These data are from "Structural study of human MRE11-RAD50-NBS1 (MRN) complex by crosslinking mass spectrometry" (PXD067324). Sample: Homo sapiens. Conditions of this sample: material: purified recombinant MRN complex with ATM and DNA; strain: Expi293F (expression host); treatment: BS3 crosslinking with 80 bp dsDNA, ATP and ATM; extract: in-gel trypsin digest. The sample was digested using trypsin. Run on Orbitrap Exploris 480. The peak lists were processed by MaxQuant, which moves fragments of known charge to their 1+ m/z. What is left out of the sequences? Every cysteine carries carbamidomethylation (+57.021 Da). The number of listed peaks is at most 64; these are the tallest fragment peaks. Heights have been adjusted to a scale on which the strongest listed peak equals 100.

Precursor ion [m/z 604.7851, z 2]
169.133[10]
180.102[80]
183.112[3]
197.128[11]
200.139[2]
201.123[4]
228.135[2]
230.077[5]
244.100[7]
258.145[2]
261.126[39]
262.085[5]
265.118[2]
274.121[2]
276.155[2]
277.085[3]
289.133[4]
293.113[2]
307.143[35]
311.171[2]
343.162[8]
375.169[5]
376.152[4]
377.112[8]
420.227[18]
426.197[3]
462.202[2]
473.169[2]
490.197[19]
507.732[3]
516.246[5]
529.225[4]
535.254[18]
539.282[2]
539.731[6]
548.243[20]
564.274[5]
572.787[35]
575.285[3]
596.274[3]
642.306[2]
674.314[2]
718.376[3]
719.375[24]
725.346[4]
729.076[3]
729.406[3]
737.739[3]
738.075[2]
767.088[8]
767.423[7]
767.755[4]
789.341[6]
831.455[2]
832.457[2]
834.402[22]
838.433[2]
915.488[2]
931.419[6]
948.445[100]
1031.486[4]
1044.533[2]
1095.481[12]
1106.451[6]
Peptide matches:
* LM(ox)NDIADICK (99%)
Modifications: oxidation on M2
Formula: C49H85N13O18S2
Calculated monoisotopic mass: 1207.5577 Da
Explained intensity: 70%
Bond coverage: 7 of 9
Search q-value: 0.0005
Protein match: Serine-protein kinase ATM (ATM, Q13315)
Location: 811-820
Explained peaks:
169.133[10] = ?
180.102[80] = ?
183.112[3] = ?
197.128[11] = b2-CH4SO
200.139[2] = ?
201.123[4] = ?
228.135[2] = ?
230.077[5] = ND internal
244.100[7] = ?
258.145[2] = ?
261.126[39] = b2
262.085[5] = M(ox)N internal
265.118[2] = ?
274.121[2] = IC internal
276.155[2] = ?
277.085[3] = ?
289.133[4] = y2-H2O
293.113[2] = ?
307.143[35] = y2
311.171[2] = b3-CH4SO
343.162[8] = NDI internal
375.169[5] = b3
376.152[4] = ?
377.112[8] = M(ox)ND internal
420.227[18] = y3
426.197[3] = b4-CH4SO
462.202[2] = a4
473.169[2] = b4-NH3
490.197[19] = b4
507.732[3] = ?
516.246[5] = y9-CH4SO²⁺
529.225[4] = ?
535.254[18] = y4
539.282[2] = b5-CH4SO
539.731[6] = y9-NH3²⁺
548.243[20] = y9²⁺
564.274[5] = ?
572.787[35] = precursor-CH4SO²⁺
575.285[3] = ?
596.274[3] = precursor-NH3²⁺
642.306[2] = ?
674.314[2] = b6
718.376[3] = ?
719.375[24] = y6
725.346[4] = b7-CH4SO
729.076[3] = ?
729.406[3] = ?
737.739[3] = ?
738.075[2] = ?
767.088[8] = ?
767.423[7] = ?
767.755[4] = ?
789.341[6] = b7
831.455[2] = ?
832.457[2] = ?
834.402[22] = y7
838.433[2] = b8-CH4SO
915.488[2] = ?
931.419[6] = y8-NH3
948.445[100] = y8
1031.486[4] = y9-CH4SO
1044.533[2] = ?
1095.481[12] = y9
1106.451[6] = ?